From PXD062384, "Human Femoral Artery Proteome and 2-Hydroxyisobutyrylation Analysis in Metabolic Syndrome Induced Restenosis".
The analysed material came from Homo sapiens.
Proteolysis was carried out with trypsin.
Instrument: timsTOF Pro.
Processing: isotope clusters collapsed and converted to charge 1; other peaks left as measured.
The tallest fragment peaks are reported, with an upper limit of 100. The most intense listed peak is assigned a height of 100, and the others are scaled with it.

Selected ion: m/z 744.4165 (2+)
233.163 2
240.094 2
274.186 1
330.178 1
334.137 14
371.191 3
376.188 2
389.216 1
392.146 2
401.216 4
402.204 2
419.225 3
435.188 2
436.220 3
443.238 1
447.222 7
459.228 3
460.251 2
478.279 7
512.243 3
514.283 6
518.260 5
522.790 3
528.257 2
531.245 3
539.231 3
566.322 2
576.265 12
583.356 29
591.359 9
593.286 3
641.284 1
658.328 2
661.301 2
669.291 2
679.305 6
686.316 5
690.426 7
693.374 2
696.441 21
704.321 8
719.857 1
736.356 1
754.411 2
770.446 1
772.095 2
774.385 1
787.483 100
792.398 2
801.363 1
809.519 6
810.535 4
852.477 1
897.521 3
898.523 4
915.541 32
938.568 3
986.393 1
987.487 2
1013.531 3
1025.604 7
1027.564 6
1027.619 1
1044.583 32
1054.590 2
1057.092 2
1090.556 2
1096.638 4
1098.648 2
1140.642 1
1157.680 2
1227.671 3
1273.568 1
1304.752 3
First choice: IFMASEILPPTLR (prob. 0.99)
Modifications: none
Elemental formula: C69H114N16O18S
Theoretical neutral mass: 1486.8218 Da
Mass error: -2.2 ppm
Share of listed intensity explained: 20%
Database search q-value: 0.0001
From protein: Ras GTPase-activating protein 1 (RASA1, P20936)
Taxon: Homo sapiens
Neutral mass: 1486.818 Da
Labelled peaks: 233.163 a2 | 583.356 y5 | 661.301 b6-H2O | 679.305 b6 | 696.441 y6 | 774.385 b7-H2O | 792.398 b7 | 809.519 y7 | 938.568 y8 | 1025.604 y9 | 1096.638 y10 | 1227.671 y11